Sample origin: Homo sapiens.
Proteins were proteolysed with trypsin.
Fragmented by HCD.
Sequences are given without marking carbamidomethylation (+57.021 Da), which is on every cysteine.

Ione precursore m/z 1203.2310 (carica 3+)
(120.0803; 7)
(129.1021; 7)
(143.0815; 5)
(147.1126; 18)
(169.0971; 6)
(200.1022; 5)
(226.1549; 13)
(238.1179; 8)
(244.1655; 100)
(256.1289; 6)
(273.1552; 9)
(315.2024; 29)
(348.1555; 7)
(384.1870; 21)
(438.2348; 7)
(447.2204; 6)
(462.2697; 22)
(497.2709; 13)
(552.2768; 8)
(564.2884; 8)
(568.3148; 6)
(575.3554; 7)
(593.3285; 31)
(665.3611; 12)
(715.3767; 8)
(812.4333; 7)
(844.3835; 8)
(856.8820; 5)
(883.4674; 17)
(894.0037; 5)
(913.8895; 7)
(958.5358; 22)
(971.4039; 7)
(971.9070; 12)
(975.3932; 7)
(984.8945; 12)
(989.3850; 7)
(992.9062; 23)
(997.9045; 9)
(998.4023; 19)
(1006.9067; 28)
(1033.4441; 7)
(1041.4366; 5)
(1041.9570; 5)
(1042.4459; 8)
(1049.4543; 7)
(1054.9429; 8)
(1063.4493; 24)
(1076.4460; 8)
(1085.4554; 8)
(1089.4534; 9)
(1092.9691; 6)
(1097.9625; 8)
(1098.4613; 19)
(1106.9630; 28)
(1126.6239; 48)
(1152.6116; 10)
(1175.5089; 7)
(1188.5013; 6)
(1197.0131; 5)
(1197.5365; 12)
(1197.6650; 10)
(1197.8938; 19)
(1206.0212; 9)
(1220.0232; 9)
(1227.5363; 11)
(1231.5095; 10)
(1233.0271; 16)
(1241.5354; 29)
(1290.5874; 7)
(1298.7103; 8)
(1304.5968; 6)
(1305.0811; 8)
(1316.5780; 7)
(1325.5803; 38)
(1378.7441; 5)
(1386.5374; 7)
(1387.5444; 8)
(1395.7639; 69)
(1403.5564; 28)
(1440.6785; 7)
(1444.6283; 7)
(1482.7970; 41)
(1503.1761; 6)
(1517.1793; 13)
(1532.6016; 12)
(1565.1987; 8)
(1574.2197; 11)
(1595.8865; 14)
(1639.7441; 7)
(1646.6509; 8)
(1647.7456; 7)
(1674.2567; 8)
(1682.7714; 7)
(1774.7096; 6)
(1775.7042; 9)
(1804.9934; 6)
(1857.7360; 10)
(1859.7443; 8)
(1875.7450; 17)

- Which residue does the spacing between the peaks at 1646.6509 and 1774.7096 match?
  Spacing 128.0587 -> glutamine (Q), residue mass 128.0586.

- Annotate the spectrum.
  147.1126 = y1 +K; 244.1655 = y2 +P; 315.2024 = y3 +A; 462.2697 = y4 +F; 575.3554 = y5 +L; 958.5358 = y9; 1126.6239 = y11 +PA; 1197.6650 = y12 +A; 1298.7103 = y13 +T; 1395.7639 = y14 +P; 1482.7970 = y15 +S; 1595.8865 = y16 +L; 143.0815 = b1 +[Carbamyl]-V; 844.3835 = b7; 1231.5095 = b10 +EEE; 1403.5564 = b12 +GD; 1532.6016 = b13 +E; 1646.6509 = b15 +GG; 1774.7096 = b16 +Q; 1875.7450 = b17 +T; 1006.9067 = b18^2 +H; 1063.4493 = b19^2 +L; 1106.9630 = b20^2 +S; 1206.0212 = b22^2 +PT; 1241.5354 = b23^2 +A; 1325.5803 = b25^2 +PA; 1517.1793 = b29^2; 1682.7714 = b32^2 +LFA; 129.1021 = y1-H2O; 226.1549 = y2-H2O; 1378.7441 = y14-NH3; 1386.5374 = b12-NH3; 1857.7360 = b17-H2O; 997.9045 = b18-H2O^2; 998.4023 = b18-NH3^2; 1054.9429 = b19-NH3^2; 1097.9625 = b20-H2O^2; 1098.4613 = b20-NH3^2; 1197.0131 = b22-H2O^2; 1233.0271 = b23-NH3^2; 1316.5780 = b25-H2O^2; 1444.6283 = b28-NH3^2; 1565.1987 = b30-NH3^2; 1674.2567 = b32-NH3^2; 169.0971 = int AP; 200.1022 = int AQ; 238.1179 = int APS-H2O; 256.1289 = int APS; 384.1870 = int PSAQ; 438.2348 = int PTAPA; 497.2709 = int PSAQL; 552.2768 = int PAPSAQ; 120.0803 = immonium F; 1387.5444 = b12-NH3 isotope; 1775.7042 = b16 isotope

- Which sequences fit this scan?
  [Carbamyl]-VEDATEREEEGDEGGQTHLSPTAPAPSAQLFAPK (0.99)